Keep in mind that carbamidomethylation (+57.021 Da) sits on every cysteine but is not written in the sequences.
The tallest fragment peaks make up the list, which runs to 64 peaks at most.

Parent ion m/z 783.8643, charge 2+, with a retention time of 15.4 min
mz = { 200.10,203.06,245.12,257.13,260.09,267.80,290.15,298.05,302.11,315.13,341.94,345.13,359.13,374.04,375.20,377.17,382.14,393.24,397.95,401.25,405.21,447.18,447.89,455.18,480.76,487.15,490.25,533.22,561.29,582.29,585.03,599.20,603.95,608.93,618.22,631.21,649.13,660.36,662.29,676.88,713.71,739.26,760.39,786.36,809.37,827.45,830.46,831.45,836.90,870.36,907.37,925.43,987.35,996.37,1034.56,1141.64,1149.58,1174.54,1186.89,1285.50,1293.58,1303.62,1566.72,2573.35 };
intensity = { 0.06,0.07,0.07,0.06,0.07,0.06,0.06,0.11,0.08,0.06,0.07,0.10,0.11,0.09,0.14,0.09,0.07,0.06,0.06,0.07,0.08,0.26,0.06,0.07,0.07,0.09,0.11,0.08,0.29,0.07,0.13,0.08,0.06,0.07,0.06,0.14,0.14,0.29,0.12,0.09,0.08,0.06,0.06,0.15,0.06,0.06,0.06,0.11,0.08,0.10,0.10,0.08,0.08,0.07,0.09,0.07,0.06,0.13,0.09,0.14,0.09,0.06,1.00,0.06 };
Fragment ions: 490.25 [y4], 561.29 [y5 +A], 660.36 [y6 +V], 830.46 [y8 +AV], 1034.56 [y10 +GF], 1149.58 [y11 +D], 907.37 [b10], 480.76 [y9-NH3++], 1303.62 [y13-H2O], 1566.72 [precursor]
Putative peptide: TGSDGDGFAVVADEVK - 90%
Chemical formula: C66H103N17O27; Matched intensity: 31%; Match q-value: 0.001; Taxon: Halobacterium salinarum

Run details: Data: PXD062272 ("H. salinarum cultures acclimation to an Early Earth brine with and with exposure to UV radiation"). The sample originates from Halobacterium salinarum NRC-1. Proteins were proteolysed with trypsin. Spectra from maXis.